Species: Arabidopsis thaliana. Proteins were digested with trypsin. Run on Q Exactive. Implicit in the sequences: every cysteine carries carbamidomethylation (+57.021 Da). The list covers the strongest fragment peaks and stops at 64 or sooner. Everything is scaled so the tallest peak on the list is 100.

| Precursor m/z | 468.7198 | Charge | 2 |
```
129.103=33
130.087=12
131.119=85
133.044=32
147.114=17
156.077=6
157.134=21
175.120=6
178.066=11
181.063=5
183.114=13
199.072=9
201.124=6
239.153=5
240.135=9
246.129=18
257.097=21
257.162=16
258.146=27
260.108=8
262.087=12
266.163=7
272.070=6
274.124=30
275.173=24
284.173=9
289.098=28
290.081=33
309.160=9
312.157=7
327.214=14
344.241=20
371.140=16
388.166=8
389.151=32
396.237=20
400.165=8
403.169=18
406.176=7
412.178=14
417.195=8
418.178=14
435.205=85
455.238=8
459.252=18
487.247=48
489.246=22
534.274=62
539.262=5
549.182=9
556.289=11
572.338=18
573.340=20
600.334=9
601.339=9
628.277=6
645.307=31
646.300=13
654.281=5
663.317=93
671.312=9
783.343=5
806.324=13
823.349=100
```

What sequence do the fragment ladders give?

Precursor m/z 468.7198 at 2+ works out to 935.425 Da neutral mass.

The y ions, taken from the C-terminus, build up from water plus a proton (19.018):
y1 147.114: +128.096 = K
y2 275.173: +128.059 = Q
y3 435.205: +160.032 = C(+57.02)
y4 534.274: +99.069 = V
y5 663.317: +129.043 = E
y6 823.349: +160.032 = C(+57.02)
Last y ion to whole peptide (MH+): 113.08 = L/I

b ladder as read from the N-terminus, with a proton (1.007) as the base:
b2 274.124: +273.117 = a gap that may be C(+57.02) + L/I, or S + W (this step gives no order)
b3 403.169: +129.045 = E

The spectrum is assigned to LCEVCQK, calculated mass 935.420 Da. The ladders do not distinguish L from I.

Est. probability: 0.99
Interpreted peaks: y1-H2O at 129.103, y1-NH3 at 130.087, imm C(cam) at 133.044, y1 at 147.114, a2 at 246.129, y2-H2O at 257.162, y2-NH3 at 258.146, int. VC at 260.108, int. CE-CO at 262.087, int. CE-H2O at 272.070, b2 at 274.124, y2 at 275.173, int. CQ at 289.098, int. CE at 290.081, int. CEV-H2O at 371.140, int. VCQ at 388.166, int. CEV at 389.151, b3 at 403.169, y6++ at 412.178, y3-H2O at 417.195, y3-NH3 at 418.178, y3 at 435.205, y4 at 534.274, int. CEVC at 549.182, y5-H2O at 645.307, y5 at 663.317, y6-NH3 at 806.324, y6 at 823.349